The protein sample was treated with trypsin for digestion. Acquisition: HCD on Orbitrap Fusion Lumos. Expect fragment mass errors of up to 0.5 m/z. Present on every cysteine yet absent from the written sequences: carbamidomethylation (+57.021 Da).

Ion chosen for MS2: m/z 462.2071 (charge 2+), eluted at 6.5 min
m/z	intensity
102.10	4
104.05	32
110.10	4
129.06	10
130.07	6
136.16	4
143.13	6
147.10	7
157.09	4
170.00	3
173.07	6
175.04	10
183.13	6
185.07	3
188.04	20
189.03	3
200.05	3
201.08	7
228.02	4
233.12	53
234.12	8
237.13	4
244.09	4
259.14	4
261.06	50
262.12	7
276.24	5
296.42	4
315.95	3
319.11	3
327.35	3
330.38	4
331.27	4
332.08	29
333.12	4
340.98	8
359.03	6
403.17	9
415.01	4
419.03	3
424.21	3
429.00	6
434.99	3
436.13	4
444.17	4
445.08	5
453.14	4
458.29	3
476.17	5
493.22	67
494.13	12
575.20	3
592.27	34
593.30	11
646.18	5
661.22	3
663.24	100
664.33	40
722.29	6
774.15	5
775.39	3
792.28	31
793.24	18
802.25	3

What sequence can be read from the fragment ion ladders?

Precursor record: m/z 462.2071 | charge 2+ | neutral mass 922.400 Da.

For the y series, read from the C-terminus and start from water plus a proton (19.018):
y1 175.04: +156.02 = R
y2 276.24: +101.20 = T
y3 436.13: +159.89 = C(+57.02)
y4 493.22: +57.09 = G
y5 592.27: +99.05 = V
y6 663.24: +70.97 = A
y7 792.28: +129.04 = E
The gap from the last y ion to the whole peptide (MH+) is 131.13, which corresponds to M

Stepping through the b ions from the N-terminus, beginning from a proton (1.007):
b2 261.06: +260.05 = a gap that fits E + M, or F + L/I, or L/I + M(+15.99), or P + Y (order open)
b3 332.08: +71.02 = A

For the matched peptide, MEAVGCTR, the calculated mass is 922.400 Da.

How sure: 0.99
Peak assignments: {"157.09": "y1-H2O", "175.04": "y1", "233.12": "a2", "259.14": "y2-NH3", "261.06": "b2", "276.24": "y2", "332.08": "b3", "403.17": "a4", "436.13": "y3", "476.17": "y4-NH3", "493.22": "y4", "494.13": "y4 iso1", "575.20": "y5-NH3", "592.27": "y5", "593.30": "y5 iso1", "663.24": "y6", "664.33": "y6 iso1", "792.28": "y7", "793.24": "y7 iso1"}